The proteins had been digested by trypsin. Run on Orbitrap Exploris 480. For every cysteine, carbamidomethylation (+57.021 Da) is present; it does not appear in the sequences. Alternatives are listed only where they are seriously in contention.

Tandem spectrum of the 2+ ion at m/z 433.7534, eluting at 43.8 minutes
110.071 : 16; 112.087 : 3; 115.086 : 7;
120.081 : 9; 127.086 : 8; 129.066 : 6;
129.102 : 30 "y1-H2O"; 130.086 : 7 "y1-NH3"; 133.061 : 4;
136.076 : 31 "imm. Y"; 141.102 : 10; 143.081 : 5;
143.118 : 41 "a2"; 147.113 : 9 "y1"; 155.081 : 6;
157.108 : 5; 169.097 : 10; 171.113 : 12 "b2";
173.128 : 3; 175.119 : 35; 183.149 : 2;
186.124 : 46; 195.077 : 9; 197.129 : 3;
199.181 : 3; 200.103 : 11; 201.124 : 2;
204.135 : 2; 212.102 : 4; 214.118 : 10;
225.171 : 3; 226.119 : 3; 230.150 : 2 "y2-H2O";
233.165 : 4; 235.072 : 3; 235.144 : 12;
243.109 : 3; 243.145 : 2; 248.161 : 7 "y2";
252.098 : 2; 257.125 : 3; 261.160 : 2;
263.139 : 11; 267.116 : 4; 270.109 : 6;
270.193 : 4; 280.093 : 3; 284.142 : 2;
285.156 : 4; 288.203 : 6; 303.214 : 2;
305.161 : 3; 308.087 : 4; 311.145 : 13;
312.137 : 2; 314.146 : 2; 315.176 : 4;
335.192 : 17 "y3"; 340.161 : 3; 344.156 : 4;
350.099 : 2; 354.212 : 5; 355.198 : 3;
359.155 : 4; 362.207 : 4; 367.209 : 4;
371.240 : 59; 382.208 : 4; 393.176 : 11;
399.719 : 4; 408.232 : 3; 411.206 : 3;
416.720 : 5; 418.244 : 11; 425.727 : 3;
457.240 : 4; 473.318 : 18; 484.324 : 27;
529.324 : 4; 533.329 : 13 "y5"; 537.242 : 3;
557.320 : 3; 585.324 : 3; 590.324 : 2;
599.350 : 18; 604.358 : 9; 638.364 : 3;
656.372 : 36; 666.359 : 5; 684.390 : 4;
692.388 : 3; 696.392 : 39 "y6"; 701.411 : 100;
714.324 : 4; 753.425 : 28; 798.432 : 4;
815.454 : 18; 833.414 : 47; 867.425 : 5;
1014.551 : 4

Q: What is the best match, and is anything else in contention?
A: AVYVVSTK, probability 0.95

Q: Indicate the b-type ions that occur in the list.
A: b2.